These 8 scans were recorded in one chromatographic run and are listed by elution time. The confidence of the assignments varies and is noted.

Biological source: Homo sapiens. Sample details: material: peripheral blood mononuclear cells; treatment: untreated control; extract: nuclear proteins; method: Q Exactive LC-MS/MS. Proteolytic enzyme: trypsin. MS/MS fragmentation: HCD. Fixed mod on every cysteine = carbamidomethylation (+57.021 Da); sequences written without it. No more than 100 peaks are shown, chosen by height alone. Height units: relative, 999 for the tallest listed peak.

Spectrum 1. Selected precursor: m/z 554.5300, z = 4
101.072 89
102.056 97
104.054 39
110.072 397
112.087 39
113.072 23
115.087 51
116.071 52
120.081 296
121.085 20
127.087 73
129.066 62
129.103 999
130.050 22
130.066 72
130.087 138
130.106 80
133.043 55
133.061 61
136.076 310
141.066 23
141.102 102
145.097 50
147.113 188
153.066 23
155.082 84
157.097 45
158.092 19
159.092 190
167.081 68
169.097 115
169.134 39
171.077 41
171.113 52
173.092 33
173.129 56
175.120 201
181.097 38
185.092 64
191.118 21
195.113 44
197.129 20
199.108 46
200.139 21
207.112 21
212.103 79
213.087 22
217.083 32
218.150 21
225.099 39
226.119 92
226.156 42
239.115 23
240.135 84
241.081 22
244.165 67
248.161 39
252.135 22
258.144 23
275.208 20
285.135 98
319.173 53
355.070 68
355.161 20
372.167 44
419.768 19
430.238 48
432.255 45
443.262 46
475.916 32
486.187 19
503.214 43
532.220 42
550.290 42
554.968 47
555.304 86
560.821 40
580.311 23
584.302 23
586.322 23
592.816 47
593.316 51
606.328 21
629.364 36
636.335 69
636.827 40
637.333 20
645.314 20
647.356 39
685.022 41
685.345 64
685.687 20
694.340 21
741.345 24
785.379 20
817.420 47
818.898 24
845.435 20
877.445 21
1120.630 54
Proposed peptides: {"FHSPSTTWSPNKDTPQEKK": 0.90}
Matched intensity: 42%
From protein: Protein SCAF11 (SCAF11, Q99590)
Protein positions: 794-812
Annotation:
y1 +K	147.113
y2 +K	275.208
y5 +PQE	629.364
y7 +DT	845.435
y10++ +PNK	592.816
y11++ +S	636.335
b2 +FH	285.135
b3 +S	372.167
y1-H2O	129.103
y1-NH3	130.087
y4-NH3++	258.144
y10-NH3++	584.302
int PQE	355.161
imm Q	101.072
imm E	102.056
imm H	110.072
imm F	120.081
imm W	159.092
imm F isotope	121.085
y10++ isotope	593.316

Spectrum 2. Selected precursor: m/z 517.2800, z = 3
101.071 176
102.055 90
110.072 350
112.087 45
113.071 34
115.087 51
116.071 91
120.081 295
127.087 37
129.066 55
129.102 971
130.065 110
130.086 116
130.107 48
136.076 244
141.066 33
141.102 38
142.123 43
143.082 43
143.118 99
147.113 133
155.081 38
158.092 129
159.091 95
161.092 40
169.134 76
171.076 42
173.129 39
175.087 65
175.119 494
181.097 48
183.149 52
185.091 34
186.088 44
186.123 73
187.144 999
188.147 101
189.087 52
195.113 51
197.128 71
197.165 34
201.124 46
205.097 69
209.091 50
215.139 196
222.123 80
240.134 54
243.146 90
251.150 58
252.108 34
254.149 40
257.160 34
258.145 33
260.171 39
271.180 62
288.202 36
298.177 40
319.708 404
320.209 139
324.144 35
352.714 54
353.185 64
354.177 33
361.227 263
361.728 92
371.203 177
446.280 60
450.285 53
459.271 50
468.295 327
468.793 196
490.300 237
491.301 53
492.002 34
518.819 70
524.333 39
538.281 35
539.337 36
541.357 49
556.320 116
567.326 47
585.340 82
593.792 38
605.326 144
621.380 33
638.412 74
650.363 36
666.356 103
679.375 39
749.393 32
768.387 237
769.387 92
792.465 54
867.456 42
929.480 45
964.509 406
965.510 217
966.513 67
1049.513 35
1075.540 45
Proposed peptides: {"TLGGKQPVYDTTIR isolated at M+1": 0.85, "TLGGKQ[Deamidated]PVYDTTIR": 0.05}
Matched intensity: 41%
From protein: Microtubule-actin cross-linking factor 1, isoforms 6/7 (MACF1, O94854)
Protein positions: 2727-2740
Annotation (best match):
y1 +R	175.119
y2 +I	288.202
y4 +TT	490.300
y5 +D	605.326
y6 +Y	768.387
y7 +V	867.456
y8 +P	964.509
b2 +TL	215.139
b6	585.340
y1-NH3	158.092
y2-NH3	271.180
y3-H2O++	186.123
y9-NH3	1075.540
b2-H2O	197.128
b3-H2O	254.149
b6-H2O	567.326
a2	187.144
int GGK	243.146
int GGKQ	371.203
imm Q	101.071
imm R-NH3	112.087
imm Y	136.076
a2 isotope	188.147
y4 isotope	491.301
y6 isotope	769.387
y8 isotope	965.510
y8 2nd isotope	966.513

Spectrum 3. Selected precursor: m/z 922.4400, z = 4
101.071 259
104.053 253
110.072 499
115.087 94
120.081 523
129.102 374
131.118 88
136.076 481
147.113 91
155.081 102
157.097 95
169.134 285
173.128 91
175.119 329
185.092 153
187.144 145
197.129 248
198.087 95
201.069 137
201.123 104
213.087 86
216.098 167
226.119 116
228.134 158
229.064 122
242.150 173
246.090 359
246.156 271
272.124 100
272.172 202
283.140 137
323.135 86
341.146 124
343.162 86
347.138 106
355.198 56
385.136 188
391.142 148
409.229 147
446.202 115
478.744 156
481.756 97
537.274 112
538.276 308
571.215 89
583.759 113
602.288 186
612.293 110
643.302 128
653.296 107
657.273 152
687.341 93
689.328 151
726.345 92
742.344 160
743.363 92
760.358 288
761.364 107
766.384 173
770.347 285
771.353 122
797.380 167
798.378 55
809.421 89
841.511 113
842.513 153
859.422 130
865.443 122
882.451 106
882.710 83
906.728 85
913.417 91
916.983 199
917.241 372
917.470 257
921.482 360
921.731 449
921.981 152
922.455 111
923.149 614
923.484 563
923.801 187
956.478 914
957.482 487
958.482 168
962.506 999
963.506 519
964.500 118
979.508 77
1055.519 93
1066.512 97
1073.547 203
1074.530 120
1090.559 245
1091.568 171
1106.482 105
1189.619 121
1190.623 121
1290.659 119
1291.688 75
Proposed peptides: {"MNTTSAPGDDVKNAPGQYIQCFTVQPVLDEHPR isolated at M+1": 0.85}
Matched intensity: 40%
From protein: Dedicator of cytokinesis protein 2 (DOCK2, Q92608)
Protein positions: 1388-1420
Annotation:
y1 +R	175.119
y2 +P	272.172
y3 +H	409.229
y4 +E	538.276
y5 +D	653.296
y6 +L	766.384
y7 +V	865.443
y8 +P	962.506
y8++	481.756
y9 +Q	1090.559
y10 +V	1189.619
y11 +T	1290.659
b2 +MN	246.090
b3 +T	347.138
y9-NH3	1073.547
y9-NH3++	537.274
b2-NH3	229.064
b16-NH3++	770.347
int APG	226.119
int NAP	283.140
int APGD	341.146
int PGDD	385.136
int PGQY	446.202
int PGDDVK	612.293
int PGQYIQ	687.341
imm Q	101.071
imm M	104.053
imm H	110.072
imm F	120.081
imm Y	136.076
y8 isotope	963.506
y9 isotope	1091.568
y10 isotope	1190.623

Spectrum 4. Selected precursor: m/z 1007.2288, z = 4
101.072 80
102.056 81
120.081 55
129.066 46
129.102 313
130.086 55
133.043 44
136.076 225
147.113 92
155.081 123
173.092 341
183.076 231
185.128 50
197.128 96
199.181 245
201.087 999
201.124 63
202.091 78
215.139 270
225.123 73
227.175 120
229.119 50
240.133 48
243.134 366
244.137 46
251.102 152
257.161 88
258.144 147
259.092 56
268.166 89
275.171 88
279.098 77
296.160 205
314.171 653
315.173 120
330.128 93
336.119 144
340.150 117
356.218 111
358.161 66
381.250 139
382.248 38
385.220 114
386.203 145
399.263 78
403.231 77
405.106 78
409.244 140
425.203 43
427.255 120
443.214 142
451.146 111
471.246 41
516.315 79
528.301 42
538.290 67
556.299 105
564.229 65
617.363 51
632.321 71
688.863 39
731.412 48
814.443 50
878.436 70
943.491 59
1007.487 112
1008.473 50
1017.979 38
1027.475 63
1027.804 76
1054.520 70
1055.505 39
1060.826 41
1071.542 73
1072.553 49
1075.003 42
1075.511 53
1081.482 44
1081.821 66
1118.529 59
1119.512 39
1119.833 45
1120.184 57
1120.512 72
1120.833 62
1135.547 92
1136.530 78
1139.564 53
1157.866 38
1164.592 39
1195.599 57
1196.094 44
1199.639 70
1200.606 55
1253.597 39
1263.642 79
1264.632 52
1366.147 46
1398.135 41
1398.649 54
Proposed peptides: {"EALIEIDYGDLCEDLKDAQAEEEIKQEM[Oxidation]NTLQQK": 0.99}
Matched intensity: 80%
From protein: Structural maintenance of chromosomes protein 1A (SMC1A, Q14683)
Protein positions: 976-1009
Annotation:
y1 +K	147.113
y2 +Q	275.171
y3 +Q	403.231
y4 +L	516.315
y5 +T	617.363
y6 +N	731.412
y7 +M[Oxidation]	878.436
y9 +QE	1135.547
y10 +K	1263.642
y10++	632.321
y11++ +I	688.863
y18++	1075.003
y20++ +LK	1195.599
y28+++	1119.833
b2 +EA	201.087
b3 +L	314.171
b4 +I	427.255
b5 +E	556.299
b10	1119.512
y1-H2O	129.102
y1-NH3	130.086
y2-H2O	257.161
y2-NH3	258.144
y3-H2O	385.220
y3-NH3	386.203
y7-CH4SO	814.443
y8-CH4SO	943.491
y9-CH4SO	1071.542
y9-NH3	1118.529
y10-CH4SO	1199.639
b2-H2O	183.076
b3-H2O	296.160
b4-H2O	409.244
b5-H2O	538.290
a1	102.056
a2	173.092
a4	399.263
a5	528.301
int AL	185.128
int TL-H2O	197.128
int LI-CO	199.181
int ID-CO	201.124
int TL	215.139
int IE-H2O	225.123
int LI	227.175
int ID	229.119
int IE	243.134
int DY-CO	251.102
int EE	259.092
int DY	279.098
int AEE	330.128
int DYG	336.119
int EID-H2O	340.150
int LIE	356.218
int EID	358.161
int CED	405.106
int DYGD	451.146
int IEID	471.246
imm Q	101.072
imm C(cam)	133.043
imm Y	136.076
b2 isotope	202.091
int IE isotope	244.137
b3 isotope	315.173
y9-CH4SO isotope	1072.553
y18++ isotope	1075.511
y20++ isotope	1196.094

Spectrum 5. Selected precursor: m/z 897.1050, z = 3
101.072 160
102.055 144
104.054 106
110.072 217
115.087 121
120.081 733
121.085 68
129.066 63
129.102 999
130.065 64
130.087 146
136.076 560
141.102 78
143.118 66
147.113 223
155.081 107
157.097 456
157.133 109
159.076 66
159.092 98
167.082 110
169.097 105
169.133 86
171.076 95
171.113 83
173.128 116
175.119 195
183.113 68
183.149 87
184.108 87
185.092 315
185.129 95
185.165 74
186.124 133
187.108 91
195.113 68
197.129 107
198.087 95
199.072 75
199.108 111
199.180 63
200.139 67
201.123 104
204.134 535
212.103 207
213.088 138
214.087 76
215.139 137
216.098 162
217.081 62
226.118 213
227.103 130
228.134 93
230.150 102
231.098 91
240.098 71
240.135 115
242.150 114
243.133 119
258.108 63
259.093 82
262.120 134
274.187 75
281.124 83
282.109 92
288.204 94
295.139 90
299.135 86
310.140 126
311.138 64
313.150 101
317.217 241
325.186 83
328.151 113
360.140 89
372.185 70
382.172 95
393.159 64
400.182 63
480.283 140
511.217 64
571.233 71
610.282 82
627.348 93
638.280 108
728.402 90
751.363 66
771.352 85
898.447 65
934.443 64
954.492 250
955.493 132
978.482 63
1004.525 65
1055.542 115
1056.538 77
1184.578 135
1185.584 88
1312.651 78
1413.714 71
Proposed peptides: {"SPNTEEIFNMLTKETPETFYIGK": 0.99}
Matched intensity: 57%
From protein: Transcription elongation factor SPT6 (SUPT6H, Q7KZ85)
Protein positions: 1143-1165
Annotation:
y1 +K	147.113
y2 +G	204.134
y3 +I	317.217
y4 +Y	480.283
y5 +F	627.348
y6 +T	728.402
y8 +PE	954.492
y9 +T	1055.542
y10 +E	1184.578
y12 +TK	1413.714
b2 +SP	185.092
b3 +N	299.135
b4 +T	400.182
b7 +EEI	771.352
y1-H2O	129.102
y1-NH3	130.087
y2-H2O	186.124
y2-NH3	187.108
b2-H2O	167.082
b3-H2O	281.124
b3-NH3	282.109
b4-H2O	382.172
b5-H2O	511.217
a2	157.097
a4	372.185
int PNT-H2O	295.139
int ETP-H2O	310.140
int PNT	313.150
int ETP	328.151
int TEE	360.140
int FNM	393.159
int PNTEE	571.233
int PETFY	638.280
int PETFYI	751.363
imm E	102.055
imm M	104.054
imm F	120.081
imm Y	136.076
imm F isotope	121.085
y8 isotope	955.493
y9 isotope	1056.538
y10 isotope	1185.584

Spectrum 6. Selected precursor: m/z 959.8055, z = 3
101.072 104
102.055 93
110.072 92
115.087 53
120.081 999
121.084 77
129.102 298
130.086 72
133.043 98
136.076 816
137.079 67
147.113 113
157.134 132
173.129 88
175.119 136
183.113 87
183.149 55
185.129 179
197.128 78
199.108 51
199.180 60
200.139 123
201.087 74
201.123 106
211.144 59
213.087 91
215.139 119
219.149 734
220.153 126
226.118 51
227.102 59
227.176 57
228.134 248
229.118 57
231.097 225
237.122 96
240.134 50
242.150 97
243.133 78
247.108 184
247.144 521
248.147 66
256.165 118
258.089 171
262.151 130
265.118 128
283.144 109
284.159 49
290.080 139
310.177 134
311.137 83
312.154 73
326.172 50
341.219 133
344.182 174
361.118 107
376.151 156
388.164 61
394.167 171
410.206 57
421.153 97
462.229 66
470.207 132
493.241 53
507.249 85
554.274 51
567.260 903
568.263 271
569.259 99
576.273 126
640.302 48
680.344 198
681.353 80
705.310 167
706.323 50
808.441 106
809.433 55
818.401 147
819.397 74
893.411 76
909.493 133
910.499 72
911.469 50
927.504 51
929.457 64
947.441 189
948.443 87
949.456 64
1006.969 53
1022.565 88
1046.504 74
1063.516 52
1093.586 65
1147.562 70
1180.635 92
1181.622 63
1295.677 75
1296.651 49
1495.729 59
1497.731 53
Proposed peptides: {"VFYTELLNLCEAEDSALTKLPCYK": 0.99}
Matched intensity: 74%
From protein: Transformation/transcription domain-associated protein (TRRAP, Q9Y4A5)
Protein positions: 1334-1357
Annotation:
y1 +K	147.113
y2 +Y	310.177
y3 +C	470.207
y4 +P	567.260
y5 +L	680.344
y6 +K	808.441
y7 +T	909.493
y8 +L	1022.565
y10 +SA	1180.635
y11 +D	1295.677
y13 +AE	1495.729
b2 +VF	247.144
b3 +Y	410.206
b5 +TE	640.302
b9	1093.586
y1-H2O	129.102
y1-NH3	130.086
b4-H2O	493.241
b20-NH3++	1147.562
a2	219.149
int AL-CO	157.134
int LP-CO	183.149
int AL	185.129
int LT-H2O	197.128
int LL-CO	199.180
int LN-CO	200.139
int EA	201.087
int LP	211.144
int TE-H2O	213.087
int LT	215.139
int LL	227.176
int LN	228.134
int TE	231.097
int YT-CO	237.122
int EL	243.133
int YT-H2O	247.108
int PC	258.089
int YT	265.118
int FY-CO	283.144
int CE	290.080
int FY	311.137
int TEL-H2O	326.172
int LLN	341.219
int TEL	344.182
int CEA	361.118
int NLC	388.164
int PCY	421.153
int YTEL	507.249
imm E	102.055
imm F	120.081
imm C(cam)	133.043
imm Y	136.076
imm F isotope	121.084
imm Y isotope	137.079
a2 isotope	220.153
b2 isotope	248.147
y4 isotope	568.263
y5 isotope	681.353
y7 isotope	910.499

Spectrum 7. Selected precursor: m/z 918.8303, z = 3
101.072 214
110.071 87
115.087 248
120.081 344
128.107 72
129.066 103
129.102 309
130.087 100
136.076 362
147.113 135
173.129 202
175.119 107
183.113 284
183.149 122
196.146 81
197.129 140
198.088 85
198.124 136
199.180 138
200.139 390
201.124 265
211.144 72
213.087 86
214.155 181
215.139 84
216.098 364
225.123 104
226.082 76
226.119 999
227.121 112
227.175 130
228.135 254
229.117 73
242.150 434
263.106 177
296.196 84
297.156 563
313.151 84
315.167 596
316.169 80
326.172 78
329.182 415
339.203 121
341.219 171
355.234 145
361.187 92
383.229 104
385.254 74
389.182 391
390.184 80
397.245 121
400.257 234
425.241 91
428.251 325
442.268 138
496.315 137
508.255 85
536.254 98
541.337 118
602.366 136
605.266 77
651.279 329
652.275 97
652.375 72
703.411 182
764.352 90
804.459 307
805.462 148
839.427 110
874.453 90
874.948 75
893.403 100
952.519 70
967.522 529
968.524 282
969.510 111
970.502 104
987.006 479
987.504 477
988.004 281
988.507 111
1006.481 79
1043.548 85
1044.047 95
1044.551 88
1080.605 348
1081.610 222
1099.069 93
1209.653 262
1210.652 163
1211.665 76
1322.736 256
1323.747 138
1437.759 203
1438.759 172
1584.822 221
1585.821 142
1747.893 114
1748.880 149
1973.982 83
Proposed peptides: {"VTNLLQLPQYFDLEIYTTGRLEK": 0.99}
Matched intensity: 82%
From protein: Cohesin subunit SA-2 (STAG2, Q8N3U4)
Protein positions: 585-607
Annotation:
y1 +K	147.113
y5	602.366
y6 +T	703.411
y7 +T	804.459
y8 +Y	967.522
y9 +I	1080.605
y10 +E	1209.653
y11 +L	1322.736
y12 +D	1437.759
y13 +F	1584.822
y14 +Y	1747.893
y14++	874.453
y16++ +PQ	987.006
y17++ +L	1043.548
b2 +VT	201.124
b3 +N	315.167
b4 +L	428.251
b5 +L	541.337
y1-H2O	129.102
y1-NH3	130.087
y18-NH3++	1099.069
b2-H2O	183.113
b3-H2O	297.156
a2	173.129
a4	400.257
int LP-CO	183.149
int TN-H2O	198.088
int PQ-CO	198.124
int LL-CO	199.180
int NL-CO	200.139
int LP	211.144
int LQ-CO	214.155
int TN	216.098
int PQ	226.119
int LL	227.175
int NL	228.135
int DL	229.117
int LQ	242.150
int TNL	329.182
int QLP	339.203
int NLL	341.219
int LLQ	355.234
int PQY	389.182
int TNLL	442.268
int PQYF	536.254
int PQYFD	651.279
imm Q	101.072
imm F	120.081
imm Y	136.076
int PQ isotope	227.121
b3 isotope	316.169
int PQY isotope	390.184
y7 isotope	805.462
y14++ isotope	874.948
y8 isotope	968.524
y16++ isotope	987.504
y16++ 2nd isotope	988.004
y16++ 3rd isotope	988.507
y17++ isotope	1044.047
y17++ 2nd isotope	1044.551
y9 isotope	1081.610
y10 isotope	1210.652
y10 2nd isotope	1211.665
y11 isotope	1323.747
y12 isotope	1438.759
y13 isotope	1585.821

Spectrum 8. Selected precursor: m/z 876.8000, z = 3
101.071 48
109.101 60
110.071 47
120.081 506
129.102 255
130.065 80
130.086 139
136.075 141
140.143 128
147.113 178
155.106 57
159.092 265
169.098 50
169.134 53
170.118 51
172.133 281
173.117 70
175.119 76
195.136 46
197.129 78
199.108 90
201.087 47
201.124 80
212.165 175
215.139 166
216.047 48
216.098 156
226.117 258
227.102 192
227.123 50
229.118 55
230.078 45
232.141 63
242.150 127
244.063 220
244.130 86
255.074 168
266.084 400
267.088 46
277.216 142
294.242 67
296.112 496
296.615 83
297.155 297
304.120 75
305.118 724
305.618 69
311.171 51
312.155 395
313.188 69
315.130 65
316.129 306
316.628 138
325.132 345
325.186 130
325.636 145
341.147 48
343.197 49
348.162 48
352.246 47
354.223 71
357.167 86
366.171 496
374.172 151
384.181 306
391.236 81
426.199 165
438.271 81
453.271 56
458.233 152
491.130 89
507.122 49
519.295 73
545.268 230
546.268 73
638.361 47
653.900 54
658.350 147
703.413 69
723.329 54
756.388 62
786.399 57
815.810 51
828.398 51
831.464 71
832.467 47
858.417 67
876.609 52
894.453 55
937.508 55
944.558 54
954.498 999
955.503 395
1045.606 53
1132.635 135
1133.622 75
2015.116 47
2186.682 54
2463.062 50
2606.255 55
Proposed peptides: {"EISQETAVN[Deamidated]PVDIVSTLQALQMLK": 0.80, "EISQETAVNPVDIVSTLQALQMLK isolated at M+1": 0.05}
From protein: Histone acetyltransferase KAT7 (KAT7, O95251)
Protein positions: 543-566
Annotation (best match):
y1 +K	147.113
y3 +ML	391.236
y4 +Q	519.295
y6 +AL	703.413
y8 +LQ	944.558
y9 +T	1045.606
y10 +S	1132.635
b8	858.417
y1-H2O	129.102
y1-NH3	130.086
b3-H2O	312.155
a2	215.139
imm Q	101.071